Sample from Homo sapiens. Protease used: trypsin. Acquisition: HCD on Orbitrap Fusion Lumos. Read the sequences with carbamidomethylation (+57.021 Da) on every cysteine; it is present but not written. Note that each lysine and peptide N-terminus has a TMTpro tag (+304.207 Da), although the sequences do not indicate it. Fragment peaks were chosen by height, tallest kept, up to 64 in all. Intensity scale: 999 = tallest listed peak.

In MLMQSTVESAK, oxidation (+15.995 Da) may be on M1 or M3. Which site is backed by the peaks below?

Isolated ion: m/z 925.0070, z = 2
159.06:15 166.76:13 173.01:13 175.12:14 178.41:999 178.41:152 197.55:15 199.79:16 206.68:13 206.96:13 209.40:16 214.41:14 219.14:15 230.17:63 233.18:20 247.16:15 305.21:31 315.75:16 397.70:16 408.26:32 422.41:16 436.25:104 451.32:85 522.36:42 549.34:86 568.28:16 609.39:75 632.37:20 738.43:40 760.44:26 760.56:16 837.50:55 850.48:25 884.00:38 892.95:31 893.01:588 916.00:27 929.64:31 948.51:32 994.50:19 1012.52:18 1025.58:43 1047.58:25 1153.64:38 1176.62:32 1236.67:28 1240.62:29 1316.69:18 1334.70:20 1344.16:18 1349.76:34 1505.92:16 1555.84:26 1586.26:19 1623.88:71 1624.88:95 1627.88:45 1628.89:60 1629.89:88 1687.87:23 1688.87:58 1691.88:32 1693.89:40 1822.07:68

Site assignment: M3 (MLM[Oxidation]QSTVESAK). M3 fits b1 at 436.25 and b2 at 549.34; the alternative, M1, fails to.

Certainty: 99%
Identified fragments:
| m/z | ion |
|---|---|
| 305.21 | intact tag |
| 408.26 | a1 |
| 436.25 | b1 |
| 451.32 | y1 |
| 522.36 | y2 |
| 549.34 | b2 |
| 609.39 | y3 |
| 632.37 | b3-CH4SO |
| 738.43 | y4 |
| 760.44 | b4-CH4SO |
| 837.50 | y5 |
| 893.01 | prec-CH4SO 2+ |
| 916.00 | prec-H2O 2+ |
| 948.51 | b6-CH4SO |
| 994.50 | b6-H2O |
| 1012.52 | b6 |
| 1025.58 | y7 |
| 1047.58 | b7-CH4SO |
| 1153.64 | y8 |
| 1176.62 | b8-CH4SO |
| 1236.67 | y9-CH4SO |
| 1240.62 | b8 |
| 1334.70 | b10-CH4SO |
| 1349.76 | y10-CH4SO |